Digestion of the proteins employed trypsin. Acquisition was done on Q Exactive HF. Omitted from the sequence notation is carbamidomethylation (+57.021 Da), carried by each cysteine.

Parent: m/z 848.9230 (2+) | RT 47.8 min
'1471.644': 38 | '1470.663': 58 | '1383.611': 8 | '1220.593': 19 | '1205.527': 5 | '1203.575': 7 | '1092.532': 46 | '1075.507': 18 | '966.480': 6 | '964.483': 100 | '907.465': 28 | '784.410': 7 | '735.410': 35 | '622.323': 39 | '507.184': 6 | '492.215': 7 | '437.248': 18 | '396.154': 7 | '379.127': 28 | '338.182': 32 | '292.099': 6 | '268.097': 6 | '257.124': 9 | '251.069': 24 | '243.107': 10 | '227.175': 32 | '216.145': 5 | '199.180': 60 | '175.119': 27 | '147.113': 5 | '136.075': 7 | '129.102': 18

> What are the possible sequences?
{"IISM[Dioxidation]QQGGDLGQVYR": "90%"}

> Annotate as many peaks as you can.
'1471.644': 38 [n/a] | '1470.663': 58 [y13] | '1383.611': 8 [y12] | '1220.593': 19 [y11] | '1205.527': 5 [n/a] | '1203.575': 7 [y11-NH3] | '1092.532': 46 [y10] | '1075.507': 18 [b10] | '966.480': 6 [n/a] | '964.483': 100 [y9] | '907.465': 28 [y8] | '784.410': 7 [n/a] | '735.410': 35 [y6] | '622.323': 39 [y5] | '507.184': 6 [internal-SM[Dioxidation]QQ] | '492.215': 7 [n/a] | '437.248': 18 [y3] | '396.154': 7 [n/a] | '379.127': 28 [internal-SM[Dioxidation]Q] | '338.182': 32 [y2] | '292.099': 6 [n/a] | '268.097': 6 [n/a] | '257.124': 9 [internal-QQ] | '251.069': 24 [internal-SM[Dioxidation]] | '243.107': 10 [internal-QGG] | '227.175': 32 [b2] | '216.145': 5 [n/a] | '199.180': 60 [a2] | '175.119': 27 [y1] | '147.113': 5 [n/a] | '136.075': 7 [immonium Y] | '129.102': 18 [n/a]

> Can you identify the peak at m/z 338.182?
That peak, m/z 338.182, is y2: the last 2 residues (YR), charge 1+.

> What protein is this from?
arginine kinase (A0A7M7QZS6), residues 276 to 290; number of other genes with the same peptide: 2.